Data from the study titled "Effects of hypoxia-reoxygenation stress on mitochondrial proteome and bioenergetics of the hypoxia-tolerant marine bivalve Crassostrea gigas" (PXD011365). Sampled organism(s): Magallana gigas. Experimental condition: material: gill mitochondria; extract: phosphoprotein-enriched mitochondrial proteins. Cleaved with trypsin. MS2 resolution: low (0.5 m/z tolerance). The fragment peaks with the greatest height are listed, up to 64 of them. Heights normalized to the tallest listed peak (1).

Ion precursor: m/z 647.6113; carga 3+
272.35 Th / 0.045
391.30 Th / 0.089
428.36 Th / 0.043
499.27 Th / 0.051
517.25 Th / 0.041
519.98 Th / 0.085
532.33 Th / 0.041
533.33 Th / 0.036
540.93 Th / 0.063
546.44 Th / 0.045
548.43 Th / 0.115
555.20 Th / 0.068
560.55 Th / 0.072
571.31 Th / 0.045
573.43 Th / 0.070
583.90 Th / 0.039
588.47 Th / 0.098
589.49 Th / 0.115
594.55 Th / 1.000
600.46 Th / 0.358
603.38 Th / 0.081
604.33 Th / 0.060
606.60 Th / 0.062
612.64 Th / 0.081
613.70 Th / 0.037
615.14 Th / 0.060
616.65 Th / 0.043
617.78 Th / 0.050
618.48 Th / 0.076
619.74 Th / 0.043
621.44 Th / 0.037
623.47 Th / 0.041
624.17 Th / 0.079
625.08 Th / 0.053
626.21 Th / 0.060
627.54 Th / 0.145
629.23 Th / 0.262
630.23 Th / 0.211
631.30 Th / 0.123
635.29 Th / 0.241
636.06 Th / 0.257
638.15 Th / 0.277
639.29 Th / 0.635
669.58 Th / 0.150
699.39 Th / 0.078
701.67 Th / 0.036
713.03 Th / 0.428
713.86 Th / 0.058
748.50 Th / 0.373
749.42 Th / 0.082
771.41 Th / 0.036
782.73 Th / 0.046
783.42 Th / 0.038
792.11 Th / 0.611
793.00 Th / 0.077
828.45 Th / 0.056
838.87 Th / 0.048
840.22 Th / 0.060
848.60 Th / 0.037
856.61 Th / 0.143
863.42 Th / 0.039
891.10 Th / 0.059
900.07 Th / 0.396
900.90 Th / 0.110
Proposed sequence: AASESASC(+57.02)GGVSEYHC(+57.02)LR
Estimated confidence: 99%
Modified residues: carbamidomethylation on C8 and carbamidomethylation on C16
Calculated mass: 1939.8153 Da
Precursor error: -1.6 ppm
Intensity explained: 32%
Bond coverage: 6 of 17
Protein match: Novel STAND NTPase 3 domain-containing protein (A0A8W8JQM0)
Organism: Magallana gigas
Order not fixed by the main ion series: S5-A6, G9-R18
Interpreted peaks: 517.25 -> b6, 588.47 -> b13-H2O^2, 589.49 -> y10^2, 600.46 -> y16^3, 669.58 -> y11^2, 713.03 -> y12^2, 748.50 -> y5 or y13^2, 792.11 -> y14^2, 856.61 -> y15^2, 900.07 -> y16^2